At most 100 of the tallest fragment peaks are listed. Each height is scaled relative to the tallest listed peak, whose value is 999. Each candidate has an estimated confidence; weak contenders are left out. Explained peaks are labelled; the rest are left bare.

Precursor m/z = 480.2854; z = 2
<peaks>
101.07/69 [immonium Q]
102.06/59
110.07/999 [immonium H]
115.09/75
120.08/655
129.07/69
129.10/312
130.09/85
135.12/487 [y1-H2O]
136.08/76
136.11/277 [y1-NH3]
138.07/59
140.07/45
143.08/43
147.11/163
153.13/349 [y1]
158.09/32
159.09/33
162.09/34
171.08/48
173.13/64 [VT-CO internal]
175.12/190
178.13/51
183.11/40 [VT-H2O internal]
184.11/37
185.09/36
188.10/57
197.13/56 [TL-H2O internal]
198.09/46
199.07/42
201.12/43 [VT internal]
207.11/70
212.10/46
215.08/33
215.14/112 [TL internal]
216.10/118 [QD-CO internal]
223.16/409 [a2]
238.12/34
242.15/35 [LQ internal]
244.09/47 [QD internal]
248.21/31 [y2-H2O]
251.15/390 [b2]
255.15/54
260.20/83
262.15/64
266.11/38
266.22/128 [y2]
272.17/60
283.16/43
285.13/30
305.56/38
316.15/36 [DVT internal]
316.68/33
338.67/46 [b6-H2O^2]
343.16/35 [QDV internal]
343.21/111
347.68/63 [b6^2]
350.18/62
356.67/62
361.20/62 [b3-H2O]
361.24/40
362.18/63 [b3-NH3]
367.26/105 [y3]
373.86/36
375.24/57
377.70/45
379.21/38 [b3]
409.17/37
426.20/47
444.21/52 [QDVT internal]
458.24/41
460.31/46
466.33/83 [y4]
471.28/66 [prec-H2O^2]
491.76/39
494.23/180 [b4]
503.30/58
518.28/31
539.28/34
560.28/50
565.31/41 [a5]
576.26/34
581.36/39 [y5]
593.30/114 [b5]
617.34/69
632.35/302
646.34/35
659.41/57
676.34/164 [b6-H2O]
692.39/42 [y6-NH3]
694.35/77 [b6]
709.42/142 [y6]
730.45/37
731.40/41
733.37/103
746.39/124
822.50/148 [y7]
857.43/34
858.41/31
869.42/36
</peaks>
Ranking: {"HLQDVTLK[Label:13C(6)]": "99%"}
Mods: a heavy SILAC label on K8; Mass error: +2.0 ppm; Bond coverage: 7 of 7; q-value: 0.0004; Source protein: Titin (Ttn, A2ASS6); Protein positions: 9638-9645; Order taken from the database: none

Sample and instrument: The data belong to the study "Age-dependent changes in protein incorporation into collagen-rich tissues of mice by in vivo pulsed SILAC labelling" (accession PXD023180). Source organism: Mus musculus. Sample details: treatment: pulsed SILAC heavy lysine diet. The digestion used trypsin. Note that fragmentation was by HCD.